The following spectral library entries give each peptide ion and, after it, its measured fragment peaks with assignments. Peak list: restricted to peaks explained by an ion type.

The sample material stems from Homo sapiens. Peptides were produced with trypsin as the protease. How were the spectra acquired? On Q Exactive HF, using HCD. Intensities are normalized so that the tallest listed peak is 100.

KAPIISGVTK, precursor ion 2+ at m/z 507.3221
129.102,100.0 "y1-H2O"
130.086,16.3 "y1-NH3"
147.113,25.5 "y1"
200.139,15.5 "b2"
248.160,7.3 "y2"
407.755,32.9 "y8^2+"
491.286,10.8 "y5"
604.366,24.9 "y6"
717.450,7.9 "y7"
814.505,42.8 "y8"
885.550,10.7 "y9"
P(correct): 99%

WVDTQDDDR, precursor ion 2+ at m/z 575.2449
159.091,69.7 "immonium W"
175.119,76.7 "y1"
258.159,66.5 "a2"
286.154,13.3 "b2"
290.146,22.0 "y2"
405.172,16.6 "y3"
749.295,36.2 "y6"
864.333,100.0 "y7"
963.395,33.6 "y8"
P(correct): 99%